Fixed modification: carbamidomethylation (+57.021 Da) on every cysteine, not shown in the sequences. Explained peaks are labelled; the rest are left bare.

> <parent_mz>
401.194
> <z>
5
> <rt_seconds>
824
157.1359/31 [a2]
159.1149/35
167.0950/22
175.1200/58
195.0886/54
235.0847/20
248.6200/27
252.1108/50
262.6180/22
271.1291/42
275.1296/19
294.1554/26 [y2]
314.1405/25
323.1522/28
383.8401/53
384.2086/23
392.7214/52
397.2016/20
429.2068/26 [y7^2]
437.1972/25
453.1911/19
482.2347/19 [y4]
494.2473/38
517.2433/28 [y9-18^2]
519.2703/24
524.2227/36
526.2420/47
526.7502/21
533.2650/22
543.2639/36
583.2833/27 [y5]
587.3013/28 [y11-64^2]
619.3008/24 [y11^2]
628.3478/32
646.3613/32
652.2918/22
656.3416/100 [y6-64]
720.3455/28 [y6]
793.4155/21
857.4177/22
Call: IANHNSQSVGHHHTSTM[Oxidation]K (probable)
Molecular formula: C81H128N30O28S
Theoretical neutral mass: 2000.9235 Da
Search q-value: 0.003
Species: Bombyx mori
Neutral mass: 2000.934 Da

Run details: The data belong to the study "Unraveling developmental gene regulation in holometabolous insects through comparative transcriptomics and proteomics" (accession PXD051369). The sample originates from Bombyx mori. Experimental condition: material: whole animal; time: egg, freshly laid (white); stage: egg. Digested with trypsin. Fragment spectra were generated by HCD and measured on Orbitrap Exploris 480.